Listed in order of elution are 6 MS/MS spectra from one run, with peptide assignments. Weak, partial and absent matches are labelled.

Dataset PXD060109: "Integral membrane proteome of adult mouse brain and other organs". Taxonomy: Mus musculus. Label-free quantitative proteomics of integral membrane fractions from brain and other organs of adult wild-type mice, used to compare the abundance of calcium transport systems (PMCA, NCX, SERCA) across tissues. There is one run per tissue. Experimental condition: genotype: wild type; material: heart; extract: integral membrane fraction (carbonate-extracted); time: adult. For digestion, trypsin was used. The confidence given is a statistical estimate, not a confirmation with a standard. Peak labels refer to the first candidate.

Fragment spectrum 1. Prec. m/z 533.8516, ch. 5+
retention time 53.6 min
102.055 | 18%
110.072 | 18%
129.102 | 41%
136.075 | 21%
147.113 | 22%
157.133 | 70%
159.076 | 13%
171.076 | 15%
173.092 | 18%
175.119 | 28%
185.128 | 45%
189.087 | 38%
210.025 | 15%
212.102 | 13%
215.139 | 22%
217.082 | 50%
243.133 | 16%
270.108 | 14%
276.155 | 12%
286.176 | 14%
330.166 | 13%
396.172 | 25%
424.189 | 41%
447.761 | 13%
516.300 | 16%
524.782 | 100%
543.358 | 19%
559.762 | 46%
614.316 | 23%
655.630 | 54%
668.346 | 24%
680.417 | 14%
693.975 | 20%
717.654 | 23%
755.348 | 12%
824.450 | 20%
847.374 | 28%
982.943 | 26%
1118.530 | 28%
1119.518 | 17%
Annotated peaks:
  147.113 y1 +K
  276.155 y2 +E
  1118.530 y9
  559.762 y9++
  982.943 y16++
  655.630 y16+++
  693.975 y17+++ +D
  717.654 y18+++ +A
  755.348 y19+++ +L
  185.128 b2 +LA
  129.102 y1-H2O
  157.133 a2
  330.166 internal-SEL
  102.055 E immonium
  110.072 H immonium
Top candidate: LASELADPDRPHEDPTEEEKEEK isolated at M+1, 90%

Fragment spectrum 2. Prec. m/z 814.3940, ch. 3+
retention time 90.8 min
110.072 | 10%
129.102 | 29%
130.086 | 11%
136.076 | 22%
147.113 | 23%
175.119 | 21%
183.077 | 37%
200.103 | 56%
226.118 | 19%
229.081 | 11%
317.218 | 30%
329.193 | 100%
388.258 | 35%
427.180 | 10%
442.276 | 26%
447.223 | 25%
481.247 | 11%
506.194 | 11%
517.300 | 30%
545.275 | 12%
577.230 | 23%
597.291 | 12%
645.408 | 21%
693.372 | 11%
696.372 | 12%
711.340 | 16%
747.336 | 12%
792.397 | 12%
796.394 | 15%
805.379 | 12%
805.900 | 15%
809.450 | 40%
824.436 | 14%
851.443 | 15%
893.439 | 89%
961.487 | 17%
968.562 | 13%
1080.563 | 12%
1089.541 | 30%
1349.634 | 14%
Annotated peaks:
  147.113 y1 +K
  317.218 y3 +GL
  388.258 y4 +A
  517.300 y5 +E
  796.394 y7 +C(+47.98)K
  893.439 y8 +P
  447.223 y8++
  851.443 y15++
  200.103 b2 +AQ
  129.102 y1-H2O
  130.086 y1-NH3
  183.077 b2-NH3
  226.118 internal-PQ
  506.194 internal-PC(+47.98)KE
  577.230 internal-PC(+47.98)KEA
  696.372 internal-PQKDNL
  136.076 Y immonium
Top candidate: AQFDYDPQKDNLIPC(+47.98)KEAGLK, 25%; else none of these, 75%

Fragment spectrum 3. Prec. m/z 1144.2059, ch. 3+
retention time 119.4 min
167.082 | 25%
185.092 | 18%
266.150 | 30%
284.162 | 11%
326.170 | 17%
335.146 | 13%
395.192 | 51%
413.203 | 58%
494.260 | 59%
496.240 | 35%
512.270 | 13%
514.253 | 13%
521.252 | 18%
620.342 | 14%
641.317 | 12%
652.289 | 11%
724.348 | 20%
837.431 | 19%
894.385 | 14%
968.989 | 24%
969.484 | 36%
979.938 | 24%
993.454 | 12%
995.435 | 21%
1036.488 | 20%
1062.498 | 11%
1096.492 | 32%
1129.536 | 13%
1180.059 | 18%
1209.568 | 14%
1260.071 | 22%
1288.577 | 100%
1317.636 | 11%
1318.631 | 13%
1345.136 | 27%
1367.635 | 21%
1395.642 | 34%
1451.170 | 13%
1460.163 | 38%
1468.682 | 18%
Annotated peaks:
  335.146 y2 +C(+57.02)R
  521.252 y4 +SV
  652.289 y5 +M
  894.385 y7 +NQ
  995.435 y8 +T
  1096.492 y9 +T
  1209.568 y10 +L
  1367.635 y12 +GT
  1468.682 y13 +T
  979.938 y17++
  1036.488 y18++ +I
  1129.536 y20++ +SV
  1180.059 y21++ +T
  1260.071 y22++ +C(+57.02)
  1288.577 y23++ +G
  1395.642 y25++ +TL
  1460.163 y26++ +E
  326.170 b3 +(+27.99)-SLP
  413.203 b4 +S
  512.270 b5 +V
  641.317 b6 +E
  1451.170 y26-H2O++
  395.192 b4-H2O
  494.260 b5-H2O
  724.348 b7-H2O
  837.431 b8-H2O
  167.082 internal-PS-H2O
  185.092 internal-PS
  266.150 internal-PSV-H2O
  284.162 internal-PSV
  514.253 internal-PSVET
Top candidate: (+27.99)-SLPSVETLGC(+57.02)TSVIC(+57.02)SDKTGTLTTNQMSVC(+57.02)R, 85%; else none of these, 15%

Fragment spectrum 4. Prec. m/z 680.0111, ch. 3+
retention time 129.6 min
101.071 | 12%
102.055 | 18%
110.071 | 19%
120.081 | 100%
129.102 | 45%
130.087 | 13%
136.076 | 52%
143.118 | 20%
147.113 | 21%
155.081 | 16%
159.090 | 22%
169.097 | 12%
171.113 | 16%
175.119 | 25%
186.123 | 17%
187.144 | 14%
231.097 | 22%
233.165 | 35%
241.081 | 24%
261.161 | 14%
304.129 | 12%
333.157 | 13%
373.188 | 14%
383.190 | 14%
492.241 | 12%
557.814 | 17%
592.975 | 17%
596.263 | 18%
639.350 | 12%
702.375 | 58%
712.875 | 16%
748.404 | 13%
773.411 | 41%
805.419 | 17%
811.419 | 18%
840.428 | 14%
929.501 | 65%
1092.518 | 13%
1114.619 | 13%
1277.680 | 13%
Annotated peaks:
  175.119 y1 +R
  492.241 y3 +WM
  702.375 y5 +PL
  773.411 y6 +A
  929.501 y8 +GV
  1114.619 y9 +K(+57.02)
  557.814 y9++
  1277.680 y10 +Y
  639.350 y10++
  712.875 y11++ +F
  748.404 y12++ +A
  805.419 y13++ +N
  241.081 b2-H2O
  596.263 b6-H2O
  102.055 a1
  231.097 a2
  143.118 internal-GL-CO
  169.097 internal-AP
  171.113 internal-GL
  333.157 internal-NAF
  120.081 F immonium
  136.076 Y immonium
  159.090 W immonium
Top candidate: EEGLNAFYK(+57.02)GVAPLWMR, 75%; else none of these, 25%

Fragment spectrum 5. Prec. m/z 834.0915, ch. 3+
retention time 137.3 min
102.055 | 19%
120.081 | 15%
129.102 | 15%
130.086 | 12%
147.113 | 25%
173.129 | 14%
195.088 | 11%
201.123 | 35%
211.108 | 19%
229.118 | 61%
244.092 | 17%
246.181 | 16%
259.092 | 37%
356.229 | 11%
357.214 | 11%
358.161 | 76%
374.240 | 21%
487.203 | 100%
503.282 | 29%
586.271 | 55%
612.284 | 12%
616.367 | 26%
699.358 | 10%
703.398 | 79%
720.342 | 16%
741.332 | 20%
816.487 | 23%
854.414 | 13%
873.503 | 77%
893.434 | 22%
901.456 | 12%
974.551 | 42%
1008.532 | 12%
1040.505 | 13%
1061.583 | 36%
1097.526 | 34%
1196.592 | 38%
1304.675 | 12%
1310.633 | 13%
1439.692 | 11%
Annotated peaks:
  147.113 y1 +K
  246.181 y2 +V
  374.240 y3 +Q
  503.282 y4 +E
  616.367 y5 +L
  703.398 y6 +S
  816.487 y7 +L
  873.503 y8 +G
  974.551 y9 +T
  1061.583 y10 +S
  1304.675 y12 +NE
  901.456 y17++
  229.118 b2 +(+27.99)-TV
  358.161 b3 +E
  487.203 b4 +E
  586.271 b5 +V
  699.358 b6 +L
  893.434 b8 +GH
  1040.505 b9 +F
  1097.526 b10 +G
  1196.592 b11 +V
  1310.633 b12 +N
  1439.692 b13 +E
  720.342 b13++
  129.102 y1-H2O
  130.086 y1-NH3
  356.229 y3-H2O
  357.214 y3-NH3
  211.108 b2-H2O
  102.055 a1
  201.123 a2
  195.088 internal-GH
  244.092 internal-NE
  259.092 internal-EE
  120.081 F immonium
Top candidate: (+27.99)-TVEEVLGHFGVNESTGLSLEQVK, 85%; else none of these, 15%

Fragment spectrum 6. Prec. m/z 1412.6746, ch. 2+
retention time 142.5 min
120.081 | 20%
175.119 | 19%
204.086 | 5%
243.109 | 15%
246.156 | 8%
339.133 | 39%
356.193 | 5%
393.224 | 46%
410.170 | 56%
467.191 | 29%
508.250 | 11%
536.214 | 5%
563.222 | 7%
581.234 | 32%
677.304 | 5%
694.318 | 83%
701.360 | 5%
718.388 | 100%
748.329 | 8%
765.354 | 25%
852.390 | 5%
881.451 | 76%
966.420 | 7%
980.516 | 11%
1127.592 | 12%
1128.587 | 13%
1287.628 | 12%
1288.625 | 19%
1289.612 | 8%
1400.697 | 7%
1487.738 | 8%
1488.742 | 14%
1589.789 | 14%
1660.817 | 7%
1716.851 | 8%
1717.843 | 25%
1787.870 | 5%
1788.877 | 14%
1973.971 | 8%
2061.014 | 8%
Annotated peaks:
  175.119 y1 +R
  246.156 y2 +A
  393.224 y3 +F
  508.250 y4 +D
  718.388 y6 +PL
  881.451 y7 +Y
  980.516 y8 +V
  1127.592 y9 +F
  1287.628 y10 +C(+57.02)
  1400.697 y11 +L
  1487.738 y12 +S
  1716.851 y15 +GAT
  1787.870 y16 +A
  339.133 b2 +(+27.99)-YF
  410.170 b3 +A
  467.191 b4 +G
  581.234 b5 +N
  694.318 b6 +L
  765.354 b7 +A
  852.390 b8 +S
  701.360 y6-NH3
  563.222 b5-H2O
  748.329 b7-NH3
  243.109 internal-AGN
  356.193 internal-AGNL
  120.081 F immonium
  1128.587 y9 isotope
  1488.742 y12 isotope
Top candidate: (+27.99)-YFAGNLASGGAAGATSLC(+57.02)FVYPLDFAR, 90%